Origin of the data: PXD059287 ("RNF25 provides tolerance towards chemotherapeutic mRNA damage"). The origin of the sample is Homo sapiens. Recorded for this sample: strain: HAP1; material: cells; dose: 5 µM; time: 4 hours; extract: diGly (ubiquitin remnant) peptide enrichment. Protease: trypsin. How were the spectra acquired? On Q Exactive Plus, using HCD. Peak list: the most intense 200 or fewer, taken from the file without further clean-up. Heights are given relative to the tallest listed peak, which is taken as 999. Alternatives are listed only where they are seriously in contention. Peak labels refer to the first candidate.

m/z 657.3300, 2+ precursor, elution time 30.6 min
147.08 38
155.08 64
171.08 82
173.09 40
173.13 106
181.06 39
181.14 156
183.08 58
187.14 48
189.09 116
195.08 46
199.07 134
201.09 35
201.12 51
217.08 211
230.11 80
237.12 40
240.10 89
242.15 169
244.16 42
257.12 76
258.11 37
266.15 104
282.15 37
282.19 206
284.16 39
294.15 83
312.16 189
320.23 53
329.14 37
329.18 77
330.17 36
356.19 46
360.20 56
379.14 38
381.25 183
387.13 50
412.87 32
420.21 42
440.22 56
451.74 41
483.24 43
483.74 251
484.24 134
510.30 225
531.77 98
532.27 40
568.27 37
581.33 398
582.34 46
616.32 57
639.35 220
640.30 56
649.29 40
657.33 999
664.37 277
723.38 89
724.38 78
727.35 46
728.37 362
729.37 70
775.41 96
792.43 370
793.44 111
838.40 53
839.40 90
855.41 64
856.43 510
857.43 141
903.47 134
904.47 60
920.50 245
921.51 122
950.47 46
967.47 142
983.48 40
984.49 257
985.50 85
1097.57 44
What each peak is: 173.09 internal AE-CO, 173.13 internal SL-CO, 181.14 y1+, 183.08 internal AE-H2O, 189.09 a2+, 199.07 b2-H2O+, 201.09 internal AE, 201.12 internal SL, 217.08 b2+, 242.15 internal LQ, 257.12 internal QQ, 282.19 y2+, 312.16 b3-H2O+, 329.18 internal SLQ, 330.17 b3+, 381.25 y3+, 420.21 y7-NH3++, 440.22 b4-H2O+, 483.74 y8-H2O++, 484.24 y8-NH3++, 510.30 y4+, 568.27 b5-H2O+, 581.33 y5+, 582.34 y5+ isotope, 657.33 parent++, 664.37 y6-CH4SO+, 728.37 y6+, 729.37 y6+ isotope, 792.43 y7-CH4SO+, 793.44 y7-CH4SO+ isotope, 839.40 y7-NH3+, 856.43 y7+, 857.43 y7+ isotope, 967.47 y8-NH3+, 984.49 y8+, 985.50 y8+ isotope, 1097.57 y9+
Ranked matches:
1. ESLQQM[Oxidation]AEVTR[Label:13C(6)] (confidence 99%)
Mods: oxidation on M6 and a heavy SILAC label on R11
Elemental formula: C46[13C]6H90N16O21S
Calculated mass: 1312.6388 Da
Error: +5.0 ppm
Share of listed intensity explained: 70%
Cleavages seen: 9 of 10
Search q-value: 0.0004
From protein: Glucosidase 2 subunit beta (PRKCSH, P14314)
Residues: 125-135
Protein's organism: Homo sapiens